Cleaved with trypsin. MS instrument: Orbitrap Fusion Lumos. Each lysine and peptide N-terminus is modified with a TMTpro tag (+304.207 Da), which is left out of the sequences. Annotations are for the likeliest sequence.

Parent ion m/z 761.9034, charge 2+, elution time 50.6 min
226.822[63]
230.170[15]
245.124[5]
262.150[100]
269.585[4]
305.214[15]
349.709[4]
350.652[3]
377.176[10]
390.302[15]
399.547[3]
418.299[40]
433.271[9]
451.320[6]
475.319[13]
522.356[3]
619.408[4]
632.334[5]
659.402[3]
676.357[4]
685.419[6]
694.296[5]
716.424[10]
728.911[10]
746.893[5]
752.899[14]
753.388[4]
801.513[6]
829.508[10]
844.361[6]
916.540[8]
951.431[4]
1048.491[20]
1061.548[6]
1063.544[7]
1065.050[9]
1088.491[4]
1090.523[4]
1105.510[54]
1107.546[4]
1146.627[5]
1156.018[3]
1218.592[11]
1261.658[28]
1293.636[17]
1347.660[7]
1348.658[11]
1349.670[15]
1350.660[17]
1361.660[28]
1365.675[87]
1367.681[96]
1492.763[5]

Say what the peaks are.
262.150 [y2], 377.176 [y3], 694.296 [y6], 951.431 [y9], 1048.491 [y10], 1105.510 [y11], 418.299 [b1], 475.319 [b2], 659.402 [b4], 716.424 [b5], 829.508 [b6], 916.540 [b7], 1146.627 [b9], 1261.658 [b10], 245.124 [y2-17], 1088.491 [y11-17], 390.302 [a1], 801.513 [a6], 752.899 [precursor-18(2+)], 753.388 [precursor-17(2+)], 305.214 [cleaved tag]

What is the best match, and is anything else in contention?
LGPSGLSTEDSR
Probability correct: 99%
Close rivals: -

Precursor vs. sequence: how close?
Taking 761.9052 as the calculated m/z, the error equals -2.4 ppm.